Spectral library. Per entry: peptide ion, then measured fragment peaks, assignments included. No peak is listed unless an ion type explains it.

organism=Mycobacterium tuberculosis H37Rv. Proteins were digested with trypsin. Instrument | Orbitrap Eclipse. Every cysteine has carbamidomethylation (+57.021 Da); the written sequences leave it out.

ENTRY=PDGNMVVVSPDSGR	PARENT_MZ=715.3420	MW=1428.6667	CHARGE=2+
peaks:
(706.3404 1.000) "precursor-H2O^2+"
(816.4235 0.928) "y8"
(319.1735 0.576) "y3"
(717.3560 0.557) "y7"
(175.1190 0.505) "y1"
(915.4945 0.498) "y9"
(618.2880 0.419) "y6"
(384.1528 0.280) "b4"
(515.1950 0.268) "b5"
(531.2535 0.219) "y5"
(1046.5372 0.215) "y10"
(213.0863 0.199) "b2"
(367.1255 0.182) "b4-NH3"
(1217.6083 0.176) "y12"
(498.1709 0.164) "b5-NH3"
(300.1198 0.140) "SPD internal"
(185.0925 0.120) "a2"
(270.1115 0.104) "b3"
END
Confidence in the match: 0.99

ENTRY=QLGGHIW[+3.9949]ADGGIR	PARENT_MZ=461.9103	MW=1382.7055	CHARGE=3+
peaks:
(402.2473 1.000) "y4"
(588.3132 0.723) "y6"
(778.3871 0.616) "y7"
(175.1191 0.513) "y1"
(476.2301 0.499) "b5-NH3"
(517.2750 0.490) "y5"
(475.2431 0.483) "b5-H2O"
(252.1096 0.431) "GGH internal"
(110.0713 0.379) "imm. H"
(606.3400 0.231) "b6"
(891.4678 0.226) "y8"
(238.1241 0.199) "b5-H2O^2+"
(761.3633 0.181) "y7-NH3"
(365.1945 0.164) "LGGH internal"
(338.1843 0.118) "b4-H2O"
(214.1554 0.113) "a2"
(385.2211 0.109) "y4-NH3"
(225.1239 0.106) "b2-NH3"
(158.0928 0.097) "y1-NH3"
(345.2260 0.094) "y3"
(389.7057 0.090) "b7-H2O^2+"
(571.7916 0.073) "y11^2+"
END
Confidence in the match: 0.90